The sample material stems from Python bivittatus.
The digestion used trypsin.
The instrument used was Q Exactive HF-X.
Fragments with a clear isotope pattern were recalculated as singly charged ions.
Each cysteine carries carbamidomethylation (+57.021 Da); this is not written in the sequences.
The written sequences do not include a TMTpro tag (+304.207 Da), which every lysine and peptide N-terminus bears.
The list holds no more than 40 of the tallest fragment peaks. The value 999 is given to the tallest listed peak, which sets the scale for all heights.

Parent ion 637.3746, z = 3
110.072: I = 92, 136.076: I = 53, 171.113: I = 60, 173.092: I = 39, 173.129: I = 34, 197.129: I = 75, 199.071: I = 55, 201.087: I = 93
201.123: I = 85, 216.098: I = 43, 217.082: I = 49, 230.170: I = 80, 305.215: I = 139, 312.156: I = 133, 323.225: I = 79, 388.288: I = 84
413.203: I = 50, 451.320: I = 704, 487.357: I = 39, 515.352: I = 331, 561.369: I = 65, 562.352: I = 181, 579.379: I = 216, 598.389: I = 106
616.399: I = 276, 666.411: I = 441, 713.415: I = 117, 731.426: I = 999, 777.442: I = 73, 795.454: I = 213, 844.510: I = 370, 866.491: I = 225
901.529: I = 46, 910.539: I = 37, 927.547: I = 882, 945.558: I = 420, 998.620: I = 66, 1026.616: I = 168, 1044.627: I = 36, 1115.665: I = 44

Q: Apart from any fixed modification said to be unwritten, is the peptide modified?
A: Modifications to report: none.

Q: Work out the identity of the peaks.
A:
int(VA) 171.113
int(AE-CO) 173.092
int(TV-CO) 173.129
int(TD-H2O) 199.071
int(AE) 201.087
int(TV) 201.123
int(SQ) 216.098
int(TD) 217.082
tag ion 305.215
y1 451.320
a2 487.357
b2 515.352
y2-H2O 561.369
y2-NH3 562.352
y2 579.379
b3-H2O 598.389
b3 616.399
y3 666.411
b4-H2O 713.415
b4 731.426
y4-H2O 777.442
y4 795.454
b5 844.510
y5 866.491
b6-H2O 927.547
b6 945.558
b7-H2O 1026.616
b7 1044.627
b8 1115.665

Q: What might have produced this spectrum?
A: PLTDLTVAESQK - confident